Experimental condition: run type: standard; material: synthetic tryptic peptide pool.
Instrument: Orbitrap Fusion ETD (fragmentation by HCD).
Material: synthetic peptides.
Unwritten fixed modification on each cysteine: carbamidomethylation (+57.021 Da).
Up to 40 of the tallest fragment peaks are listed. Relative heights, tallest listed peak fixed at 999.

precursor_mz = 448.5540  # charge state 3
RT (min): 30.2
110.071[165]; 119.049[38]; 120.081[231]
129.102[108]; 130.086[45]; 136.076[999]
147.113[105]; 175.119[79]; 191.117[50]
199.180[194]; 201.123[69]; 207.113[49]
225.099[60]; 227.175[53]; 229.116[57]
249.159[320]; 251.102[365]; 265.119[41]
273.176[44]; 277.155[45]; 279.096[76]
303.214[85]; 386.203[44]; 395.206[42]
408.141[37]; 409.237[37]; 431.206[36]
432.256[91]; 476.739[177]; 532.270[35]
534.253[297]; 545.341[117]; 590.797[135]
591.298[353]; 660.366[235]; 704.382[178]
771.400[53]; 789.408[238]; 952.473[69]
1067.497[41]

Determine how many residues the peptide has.
10 residues long.

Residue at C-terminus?
Lysine (K)

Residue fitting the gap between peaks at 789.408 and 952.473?
That is a gap of 163.065, so it matches tyrosine (Y) (residue mass 163.063).

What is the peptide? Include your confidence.
1. YLDYEDLERK | secure, 99%

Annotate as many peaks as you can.
147.113 → y1
303.214 → y2
432.256 → y3
545.341 → y4
273.176 → y4^2
660.366 → y5
789.408 → y6
395.206 → y6^2
952.473 → y7
476.739 → y7^2
1067.497 → y8
534.253 → y8^2
590.797 → y9^2
277.155 → b2
129.102 → y1-H2O
130.086 → y1-NH3
771.400 → y6-H2O
386.203 → y6-H2O^2
249.159 → a2
201.123 → LD-CO internal
229.116 → LD internal
251.102 → DY-CO internal
279.096 → DY internal
408.141 → DYE internal
136.076 → immonium Y